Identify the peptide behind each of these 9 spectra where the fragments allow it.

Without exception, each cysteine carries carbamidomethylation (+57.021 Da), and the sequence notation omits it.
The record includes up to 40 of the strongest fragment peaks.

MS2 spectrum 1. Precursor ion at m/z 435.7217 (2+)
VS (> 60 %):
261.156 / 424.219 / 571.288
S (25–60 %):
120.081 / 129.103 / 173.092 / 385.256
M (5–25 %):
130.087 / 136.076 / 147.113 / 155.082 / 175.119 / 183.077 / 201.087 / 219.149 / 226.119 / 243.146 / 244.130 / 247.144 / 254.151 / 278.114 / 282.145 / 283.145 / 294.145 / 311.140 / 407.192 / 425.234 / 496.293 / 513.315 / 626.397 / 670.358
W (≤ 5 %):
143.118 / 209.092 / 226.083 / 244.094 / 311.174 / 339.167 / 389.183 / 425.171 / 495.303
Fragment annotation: y1 at 147.113, y2 at 261.156, y3 at 424.219, y4 at 571.288, y5 at 670.358, b2 at 201.087, y1-H2O at 129.103, y1-NH3 at 130.087, y2-H2O at 243.146, y2-NH3 at 244.130, y3-NH3 at 407.192, b2-H2O at 183.077, b3-H2O at 282.145, a2 at 173.092, internal VF-CO at 219.149, internal VF at 247.144, internal YN at 278.114, internal FY-CO at 283.145, internal FY at 311.140, immonium F at 120.081, immonium Y at 136.076
Plausible peptides:
1. EAVFYNK (confidence 90%)
Molecular formula: C41H59N9O12
Backbone bonds with an ion: 5 of 6
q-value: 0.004
Protein: Sulfide:quinone oxidoreductase, mitochondrial (LOC113494746, A0A7E5VLC4)

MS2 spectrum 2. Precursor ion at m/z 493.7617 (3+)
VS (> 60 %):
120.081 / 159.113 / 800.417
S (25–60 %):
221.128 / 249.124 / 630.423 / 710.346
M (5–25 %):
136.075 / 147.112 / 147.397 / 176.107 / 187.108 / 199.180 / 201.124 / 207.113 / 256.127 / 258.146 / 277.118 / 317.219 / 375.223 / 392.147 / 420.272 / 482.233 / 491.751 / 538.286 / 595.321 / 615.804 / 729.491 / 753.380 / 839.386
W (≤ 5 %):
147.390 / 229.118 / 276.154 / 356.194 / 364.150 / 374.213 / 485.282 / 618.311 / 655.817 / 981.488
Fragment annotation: no assignments
Plausible peptides: none found

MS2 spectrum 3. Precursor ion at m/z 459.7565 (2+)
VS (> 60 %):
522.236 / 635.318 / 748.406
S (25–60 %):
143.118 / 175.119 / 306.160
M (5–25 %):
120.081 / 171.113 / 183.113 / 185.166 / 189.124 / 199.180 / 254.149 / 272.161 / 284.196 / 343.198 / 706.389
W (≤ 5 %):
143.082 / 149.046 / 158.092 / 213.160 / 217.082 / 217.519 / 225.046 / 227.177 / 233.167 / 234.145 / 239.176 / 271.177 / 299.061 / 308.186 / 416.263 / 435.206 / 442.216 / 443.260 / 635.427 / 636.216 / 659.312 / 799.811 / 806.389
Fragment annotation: y1 at 175.119, y2 at 306.160, y3 at 435.206, y4 at 522.236, y5 at 635.318, y6 at 748.406, b2 at 171.113, b3 at 284.196, y1-NH3 at 158.092, a2 at 143.118, internal LL-CO at 199.180, internal SE at 217.082, internal LL at 227.177
Plausible peptides:
1. GLLLSEMR (confidence 95%)
Molecular formula: C39H71N11O12S
Backbone bonds with an ion: 6 of 7
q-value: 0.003

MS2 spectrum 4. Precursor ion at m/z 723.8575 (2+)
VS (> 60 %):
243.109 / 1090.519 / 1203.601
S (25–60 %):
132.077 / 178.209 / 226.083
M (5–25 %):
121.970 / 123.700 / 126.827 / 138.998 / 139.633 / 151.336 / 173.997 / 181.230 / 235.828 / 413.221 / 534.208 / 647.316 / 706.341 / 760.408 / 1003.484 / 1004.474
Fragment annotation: y5 at 647.316, y8 at 1003.484, y9 at 1090.519, y10 at 1203.601, b2 at 243.109, b2-NH3 at 226.083
Plausible peptides:
1. NQLSNEISFHEK as its M+1 isotope (confidence 90%)
Molecular formula: C62H96N18O22
Backbone bonds with an ion: 4 of 11

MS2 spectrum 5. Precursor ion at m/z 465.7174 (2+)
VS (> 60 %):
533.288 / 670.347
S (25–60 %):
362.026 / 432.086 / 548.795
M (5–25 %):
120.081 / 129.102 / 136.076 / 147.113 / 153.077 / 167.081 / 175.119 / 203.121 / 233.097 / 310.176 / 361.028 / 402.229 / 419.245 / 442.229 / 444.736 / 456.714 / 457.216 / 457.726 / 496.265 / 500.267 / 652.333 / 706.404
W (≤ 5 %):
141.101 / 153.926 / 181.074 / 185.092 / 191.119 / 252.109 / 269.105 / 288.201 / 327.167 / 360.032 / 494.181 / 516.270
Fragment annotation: y1 at 175.119, y2 at 288.201, y3 at 419.245, y4 at 533.288, y5 at 670.347, y5-NH3++ at 327.167, b4-H2O at 494.181, a2 at 233.097, p-H2O++ at 456.714, internal HN at 252.109, internal MH at 269.105
Plausible peptides:
1. EMHNMIR (confidence 55%)
2. EMHNMLR (confidence 40%)

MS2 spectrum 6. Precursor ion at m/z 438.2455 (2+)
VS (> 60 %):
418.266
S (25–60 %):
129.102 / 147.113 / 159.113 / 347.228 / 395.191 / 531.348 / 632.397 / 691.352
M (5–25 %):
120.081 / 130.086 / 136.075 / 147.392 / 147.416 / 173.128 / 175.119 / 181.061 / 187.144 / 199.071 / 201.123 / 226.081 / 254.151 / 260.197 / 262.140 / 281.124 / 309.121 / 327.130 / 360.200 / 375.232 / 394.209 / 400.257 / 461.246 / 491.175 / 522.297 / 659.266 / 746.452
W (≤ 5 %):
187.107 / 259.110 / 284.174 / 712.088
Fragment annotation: y1 at 147.113, y2 at 260.197, y3 at 347.228, y4 at 418.266, y5 at 531.348, y6 at 632.397, y1-H2O at 129.102, y1-NH3 at 130.086, y4-H2O at 400.257, y4-NH3++ at 201.123, b2-H2O at 226.081, b3-H2O at 327.130
Plausible peptides:
1. ENTIASLK (confidence 99%)
Molecular formula: C37H66N10O14
Backbone bonds with an ion: 6 of 7
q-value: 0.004

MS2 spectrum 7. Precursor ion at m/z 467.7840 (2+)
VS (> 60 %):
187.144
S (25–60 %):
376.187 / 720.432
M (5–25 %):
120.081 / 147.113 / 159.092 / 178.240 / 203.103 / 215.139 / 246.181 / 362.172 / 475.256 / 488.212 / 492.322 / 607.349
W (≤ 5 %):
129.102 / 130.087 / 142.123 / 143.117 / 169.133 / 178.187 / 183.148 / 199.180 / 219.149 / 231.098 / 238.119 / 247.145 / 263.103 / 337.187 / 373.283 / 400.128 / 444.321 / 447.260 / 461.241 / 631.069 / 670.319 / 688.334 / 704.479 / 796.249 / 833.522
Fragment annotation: y1 at 147.113, y2 at 246.181, y4 at 492.322, y5 at 607.349, y6 at 720.432, y7 at 833.522, b2 at 215.139, y1-H2O at 129.102, y1-NH3 at 130.087, a2 at 187.144, internal FV-CO at 219.149, internal FV at 247.145, internal DF at 263.103, internal DFV at 362.172, internal IDF at 376.187, internal DFVV at 461.241, internal IDFV at 475.256, immonium F at 120.081
Plausible peptides:
1. TLIDFVVK (confidence 95%)
Molecular formula: C45H75N9O12
Backbone bonds with an ion: 6 of 7
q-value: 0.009

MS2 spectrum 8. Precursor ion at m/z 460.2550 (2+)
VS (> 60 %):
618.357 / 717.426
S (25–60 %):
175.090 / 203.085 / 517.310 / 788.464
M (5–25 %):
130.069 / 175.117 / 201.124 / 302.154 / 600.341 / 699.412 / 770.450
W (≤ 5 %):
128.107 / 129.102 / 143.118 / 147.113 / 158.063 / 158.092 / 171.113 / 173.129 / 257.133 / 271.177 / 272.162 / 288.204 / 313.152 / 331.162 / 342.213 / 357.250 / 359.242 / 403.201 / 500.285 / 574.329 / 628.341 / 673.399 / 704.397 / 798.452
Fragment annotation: y1 at 175.117, y2 at 288.204, y3 at 359.242, y5 at 517.310, y6 at 618.357, y7 at 717.426, y8 at 788.464, b2 at 203.085, b3 at 302.154, b4 at 403.201, y1-NH3 at 158.092, y2-NH3 at 271.177, y3-NH3 at 342.213, y5-NH3 at 500.285, y6-H2O at 600.341, y7-H2O at 699.412, y8-H2O at 770.450, a2 at 175.090, internal AV-CO at 143.118, internal AV at 171.113, internal VT-CO at 173.129, internal VT at 201.124, internal AVT at 272.162, internal TGTA at 331.162
Plausible peptides:
1. MAVTGTALR (confidence 98%)
Molecular formula: C38H70N12O12S
Backbone bonds with an ion: 7 of 8
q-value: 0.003
Protein: Phospholipase B-like (LOC113499113, A0A7E5W3S0)

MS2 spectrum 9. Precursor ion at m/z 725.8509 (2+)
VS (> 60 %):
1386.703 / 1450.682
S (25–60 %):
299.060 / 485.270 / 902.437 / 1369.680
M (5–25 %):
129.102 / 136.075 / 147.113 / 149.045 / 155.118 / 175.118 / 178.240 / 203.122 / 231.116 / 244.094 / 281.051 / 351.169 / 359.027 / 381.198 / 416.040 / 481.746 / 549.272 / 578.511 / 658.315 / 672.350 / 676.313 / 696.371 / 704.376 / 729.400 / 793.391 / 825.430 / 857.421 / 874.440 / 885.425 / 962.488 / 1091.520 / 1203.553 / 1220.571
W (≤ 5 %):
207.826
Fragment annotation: no assignments
Plausible peptides: unknown

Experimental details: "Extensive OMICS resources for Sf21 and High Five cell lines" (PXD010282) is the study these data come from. Species in the dataset: Spodoptera frugiperda and Trichoplusia ni. Peptides were generated by digestion with trypsin. Note that fragments of known charge are reported as if singly charged.